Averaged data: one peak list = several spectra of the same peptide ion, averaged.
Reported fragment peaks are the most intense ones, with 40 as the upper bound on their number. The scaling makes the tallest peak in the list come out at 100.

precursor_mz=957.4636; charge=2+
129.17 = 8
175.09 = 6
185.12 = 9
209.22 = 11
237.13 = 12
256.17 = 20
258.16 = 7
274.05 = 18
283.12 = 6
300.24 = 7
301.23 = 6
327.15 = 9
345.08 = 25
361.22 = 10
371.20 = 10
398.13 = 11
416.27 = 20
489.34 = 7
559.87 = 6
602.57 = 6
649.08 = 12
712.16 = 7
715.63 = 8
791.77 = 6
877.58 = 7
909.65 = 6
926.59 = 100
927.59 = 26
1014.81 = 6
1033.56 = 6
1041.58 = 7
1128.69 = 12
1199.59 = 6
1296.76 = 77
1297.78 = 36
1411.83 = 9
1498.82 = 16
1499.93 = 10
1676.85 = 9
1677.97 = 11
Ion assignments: {"y(3) +SVR": 361.22, "y(4) +Q": 489.34, "y(5) +L": 602.57, "y(6) +L": 715.63, "y(8) +PN": 926.59, "y(9) +D": 1041.58, "y(10) +S": 1128.69, "y(12) +PA": 1296.76, "y(12)²⁺": 649.08, "y(13) +D": 1411.83, "y(14) +S": 1498.82, "b(3) +DSA": 274.05, "b(4) +A": 345.08, "b(5) +A": 416.27, "b(13)": 1199.59, "y(8)-NH3": 909.65, "b(2)-H2O": 185.12, "b(4)-H2O": 327.15, "b(5)-H2O": 398.13, "b(3)-H2O or y(2)-H2O": 256.17, "y(8) 13C": 927.59, "y(12) 13C": 1297.78, "y(14) 13C": 1499.93}
Sequences that fit:
  DSAAASDPASDPNLLQSVR, 0.95
PTMs: none
Calculated mass: 1912.9126 Da
Bond coverage: 12 of 18

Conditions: Organism(s): Zea mays. Fragmentation used: HCD. Expect fragment mass errors of up to 0.5 m/z.